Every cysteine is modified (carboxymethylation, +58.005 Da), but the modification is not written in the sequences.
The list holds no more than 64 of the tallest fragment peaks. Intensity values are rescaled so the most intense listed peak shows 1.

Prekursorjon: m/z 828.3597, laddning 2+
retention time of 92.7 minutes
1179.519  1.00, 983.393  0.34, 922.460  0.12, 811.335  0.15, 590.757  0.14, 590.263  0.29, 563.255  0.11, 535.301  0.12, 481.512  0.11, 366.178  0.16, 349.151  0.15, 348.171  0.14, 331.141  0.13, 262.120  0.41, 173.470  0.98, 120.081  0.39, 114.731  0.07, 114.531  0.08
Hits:
* FNSQPVGDCDFNVR (confidence 0.90)
PTMs: only the fixed ones | Chemical formula: C70H102N20O25S | Calculated mass: 1654.7046 Da | Precursor error: +0.2 ppm | Matched intensity: 61% | Bond coverage: 6 of 13 | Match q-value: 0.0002 | Source protein: mRNA-capping enzyme (RNGTT, O60942) | Species: Homo sapiens | Precursor neutral mass: 1654.705 Da
Fragment assignments:
1179.519  1.00 "y10", 983.393  0.34 "y8", 922.460  0.12 "?", 811.335  0.15 "y6", 590.757  0.14 "?", 590.263  0.29 "y10 2+", 563.255  0.11 "?", 535.301  0.12 "y4", 481.512  0.11 "?", 366.178  0.16 "?", 349.151  0.15 "b3", 348.171  0.14 "?", 331.141  0.13 "b3-H2O", 262.120  0.41 "b2", 173.470  0.98 "?", 120.081  0.39 "immonium F", 114.731  0.07 "?", 114.531  0.08 "?"

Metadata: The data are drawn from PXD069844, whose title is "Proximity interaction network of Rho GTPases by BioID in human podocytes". Species of origin: Homo sapiens. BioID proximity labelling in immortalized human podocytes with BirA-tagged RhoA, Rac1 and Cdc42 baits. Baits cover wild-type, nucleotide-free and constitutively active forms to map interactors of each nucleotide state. Conditions of this sample: material: immortalized podocytes, streptavidin pulldown; treatment: BioID bait Rac1; genotype: wild type. Proteins were proteolysed with trypsin. Mass spectrometer used: Orbitrap Fusion.